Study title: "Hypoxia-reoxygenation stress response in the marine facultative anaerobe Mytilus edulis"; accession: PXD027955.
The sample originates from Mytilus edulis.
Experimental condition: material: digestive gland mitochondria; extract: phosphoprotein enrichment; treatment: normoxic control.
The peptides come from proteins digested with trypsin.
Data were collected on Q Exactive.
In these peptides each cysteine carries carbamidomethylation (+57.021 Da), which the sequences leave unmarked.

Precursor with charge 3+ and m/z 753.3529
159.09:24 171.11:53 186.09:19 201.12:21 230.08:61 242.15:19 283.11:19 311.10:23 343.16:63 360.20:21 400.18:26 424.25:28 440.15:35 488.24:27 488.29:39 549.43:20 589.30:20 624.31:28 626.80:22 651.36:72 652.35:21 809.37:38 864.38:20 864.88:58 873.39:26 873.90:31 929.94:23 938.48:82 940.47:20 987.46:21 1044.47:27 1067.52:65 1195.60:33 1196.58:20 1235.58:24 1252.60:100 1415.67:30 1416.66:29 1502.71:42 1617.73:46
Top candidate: AVNDLQDSYGQEWTYGQRK
Chance of being right: 99%
Also possible: none
Mods: none
Elemental formula: C98H144N28O34
Precursor mass error: -1.4 ppm
Share of listed intensity explained: 80%
Bond coverage: 13 of 18
Neutral mass: 2257.037 Da
Peak annotations:
488.29: y4
651.36: y5
938.48: y7
1067.52: y8
1195.60: y9
1252.60: y10
626.80: y10^2
1415.67: y11
1502.71: y12
1617.73: y13
809.37: y13^2
873.39: y14^2
929.94: y15^2
987.46: y16^2
1044.47: y17^2
171.11: b2
400.18: b4
589.30: y9-H2O^2
1235.58: y10-NH3
864.38: y14-H2O^2
864.88: y14-NH3^2
624.31: b6-NH3
186.09: int. GQ
230.08: int. ND
242.15: int. LQ
343.16: int. NDL
159.09: imm. W
873.90: y14^2 isotope